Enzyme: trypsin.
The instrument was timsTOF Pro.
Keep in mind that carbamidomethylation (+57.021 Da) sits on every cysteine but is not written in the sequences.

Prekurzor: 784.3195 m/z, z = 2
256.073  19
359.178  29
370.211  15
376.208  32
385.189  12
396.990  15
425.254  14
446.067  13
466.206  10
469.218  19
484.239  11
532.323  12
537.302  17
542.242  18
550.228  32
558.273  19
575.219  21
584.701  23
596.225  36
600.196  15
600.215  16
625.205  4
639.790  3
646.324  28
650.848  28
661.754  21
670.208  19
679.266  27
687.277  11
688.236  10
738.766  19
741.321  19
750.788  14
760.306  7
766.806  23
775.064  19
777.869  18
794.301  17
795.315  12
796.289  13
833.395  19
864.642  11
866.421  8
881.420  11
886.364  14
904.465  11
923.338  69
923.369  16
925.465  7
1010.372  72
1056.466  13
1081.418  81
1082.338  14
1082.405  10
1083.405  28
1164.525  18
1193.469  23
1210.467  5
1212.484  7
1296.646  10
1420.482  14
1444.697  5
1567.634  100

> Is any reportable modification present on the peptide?
No reportable modification.

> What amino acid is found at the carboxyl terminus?
The residue is arginine (R).

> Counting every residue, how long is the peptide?
13 residues in total.

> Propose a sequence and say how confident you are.
LNMQASEDEEDMR - high, 99%

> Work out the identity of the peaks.
359.178  b3+
469.218  b4-H2O+
550.228  y4+
558.273  b5+
596.225  y10-H2O++
661.754  y11-H2O++
679.266  y5+
794.301  y6+
923.338  y7+
1010.372  y8+
1081.418  y9+
1567.634  prec+